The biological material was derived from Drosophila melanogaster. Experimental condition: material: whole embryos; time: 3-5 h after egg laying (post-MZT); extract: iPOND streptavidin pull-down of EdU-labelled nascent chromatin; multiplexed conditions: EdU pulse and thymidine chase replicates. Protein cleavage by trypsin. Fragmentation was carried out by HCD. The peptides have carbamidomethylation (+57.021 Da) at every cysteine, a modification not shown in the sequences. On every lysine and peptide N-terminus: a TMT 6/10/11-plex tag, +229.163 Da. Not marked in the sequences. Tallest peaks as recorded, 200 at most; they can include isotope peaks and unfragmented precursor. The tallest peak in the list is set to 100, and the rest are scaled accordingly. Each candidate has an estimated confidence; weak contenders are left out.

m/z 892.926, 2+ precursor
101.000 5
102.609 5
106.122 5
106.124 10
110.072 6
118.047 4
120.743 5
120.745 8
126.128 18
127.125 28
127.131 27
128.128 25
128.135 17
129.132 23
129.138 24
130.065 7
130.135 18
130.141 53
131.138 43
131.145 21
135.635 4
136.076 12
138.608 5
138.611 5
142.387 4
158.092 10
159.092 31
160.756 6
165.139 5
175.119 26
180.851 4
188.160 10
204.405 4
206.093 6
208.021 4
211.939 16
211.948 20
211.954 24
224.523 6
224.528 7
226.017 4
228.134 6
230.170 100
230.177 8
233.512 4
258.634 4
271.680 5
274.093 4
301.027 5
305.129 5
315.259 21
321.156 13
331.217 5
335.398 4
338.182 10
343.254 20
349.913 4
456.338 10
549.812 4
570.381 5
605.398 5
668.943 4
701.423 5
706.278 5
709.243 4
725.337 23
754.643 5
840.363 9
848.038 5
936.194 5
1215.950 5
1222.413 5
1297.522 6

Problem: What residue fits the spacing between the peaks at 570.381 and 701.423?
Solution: Gap: 131.042 | Match: methionine (M) | Residue mass: 131.040

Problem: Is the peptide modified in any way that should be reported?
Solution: No, none to report.

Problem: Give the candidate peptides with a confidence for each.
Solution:
1. ILNMEDDSNWYR, probability 99%

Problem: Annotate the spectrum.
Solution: 230.170 (tag ion) | 130.141 (reporter ion) | 131.138 (reporter ion) | 159.092 (imm(W)) | 127.125 (reporter ion) | 127.131 (reporter ion) | 175.119 (y(1)) | 128.128 (reporter ion) | 129.138 (reporter ion) | 129.132 (reporter ion) | 725.337 (y(5)) | 315.259 (a(1)) | 131.145 (reporter ion) | 343.254 (b(1)) | 126.128 (reporter ion) | 130.135 (reporter ion) | 128.135 (reporter ion) | 321.156 (y(2)-NH3) | 136.076 (imm(Y)) | 158.092 (y(1)-NH3) | 338.182 (y(2)) | 456.338 (b(2)) | 840.363 (y(6)) | 701.423 (b(4)) | 570.381 (b(3))

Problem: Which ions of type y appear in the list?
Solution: y1, y2, y5 and y6.

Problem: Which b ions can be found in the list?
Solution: b1, b2, b3 and b4.

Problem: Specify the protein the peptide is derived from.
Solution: Growth factor receptor-bound protein 2 (drk, Q08012), residues 27 to 38.